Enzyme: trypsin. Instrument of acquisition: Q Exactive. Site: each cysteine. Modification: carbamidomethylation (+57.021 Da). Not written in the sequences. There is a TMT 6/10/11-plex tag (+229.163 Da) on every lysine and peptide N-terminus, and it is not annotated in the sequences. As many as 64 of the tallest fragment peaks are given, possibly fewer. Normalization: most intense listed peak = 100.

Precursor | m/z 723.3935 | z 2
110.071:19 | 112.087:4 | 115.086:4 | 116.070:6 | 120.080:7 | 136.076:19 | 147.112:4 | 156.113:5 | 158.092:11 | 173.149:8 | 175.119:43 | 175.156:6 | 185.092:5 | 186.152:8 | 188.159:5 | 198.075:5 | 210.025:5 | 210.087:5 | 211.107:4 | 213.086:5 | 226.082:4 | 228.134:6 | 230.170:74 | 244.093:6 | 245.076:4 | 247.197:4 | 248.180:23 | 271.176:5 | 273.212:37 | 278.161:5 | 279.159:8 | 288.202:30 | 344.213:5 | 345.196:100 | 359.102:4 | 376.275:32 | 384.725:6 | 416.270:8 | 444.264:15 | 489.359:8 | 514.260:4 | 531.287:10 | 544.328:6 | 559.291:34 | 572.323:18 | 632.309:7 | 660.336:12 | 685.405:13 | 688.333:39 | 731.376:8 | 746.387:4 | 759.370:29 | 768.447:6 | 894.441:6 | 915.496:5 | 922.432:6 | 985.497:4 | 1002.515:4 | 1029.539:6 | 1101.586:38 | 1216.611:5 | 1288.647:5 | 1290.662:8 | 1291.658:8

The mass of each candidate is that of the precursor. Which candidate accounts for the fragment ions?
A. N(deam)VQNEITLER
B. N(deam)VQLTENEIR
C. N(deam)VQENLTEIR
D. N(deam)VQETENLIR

Chosen: B (N(deam)VQLTENEIR). Tally of matched b and y ions: 7 for A, 12 for B, 8 for C and 7 for D.

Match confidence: firm
Interpreted peaks: 112.087 -> R-NH3 immonium, 158.092 -> y1-NH3, 175.119 -> y1, 230.170 -> whole tag, 271.176 -> y2-NH3, 288.202 -> y2, 345.196 -> b1, 416.270 -> a2, 444.264 -> b2, 514.260 -> y4-NH3, 531.287 -> y4, 544.328 -> a3, 572.323 -> b3, 660.336 -> y5, 685.405 -> b4, 768.447 -> b5-H2O, 915.496 -> b6, 985.497 -> y8-NH3, 1002.515 -> y8, 1029.539 -> b7, 1101.586 -> y9